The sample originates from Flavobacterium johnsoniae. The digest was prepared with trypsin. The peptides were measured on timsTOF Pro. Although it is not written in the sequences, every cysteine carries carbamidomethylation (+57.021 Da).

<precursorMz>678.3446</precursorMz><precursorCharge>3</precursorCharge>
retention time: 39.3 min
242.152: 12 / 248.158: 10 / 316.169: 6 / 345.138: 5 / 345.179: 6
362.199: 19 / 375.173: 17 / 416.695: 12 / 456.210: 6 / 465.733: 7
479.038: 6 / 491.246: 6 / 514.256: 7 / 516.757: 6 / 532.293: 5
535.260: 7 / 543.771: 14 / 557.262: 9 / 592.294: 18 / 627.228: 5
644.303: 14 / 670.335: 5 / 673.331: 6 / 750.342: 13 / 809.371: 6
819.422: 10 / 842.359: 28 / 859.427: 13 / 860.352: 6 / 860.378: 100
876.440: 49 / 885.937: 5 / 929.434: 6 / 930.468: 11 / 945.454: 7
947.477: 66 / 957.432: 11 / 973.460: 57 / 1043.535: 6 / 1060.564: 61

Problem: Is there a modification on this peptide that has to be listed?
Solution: No, nothing to report.

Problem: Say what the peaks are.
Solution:
248.158: y2
362.199: y3
491.246: y4
592.294: y5
819.422: y7
876.440: y8
947.477: y9
1060.564: y10
860.378: b8
973.460: b9
543.771: b10 2+
345.179: y3-NH3
859.427: y8-NH3
930.468: y9-NH3
465.733: y9-NH3 2+
1043.535: y10-NH3
842.359: b8-H2O
535.260: b10-NH3 2+
242.152: QI internal
345.138: TEN internal

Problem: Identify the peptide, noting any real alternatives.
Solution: SESKDANQILAGNITENTK
Match probability: 99%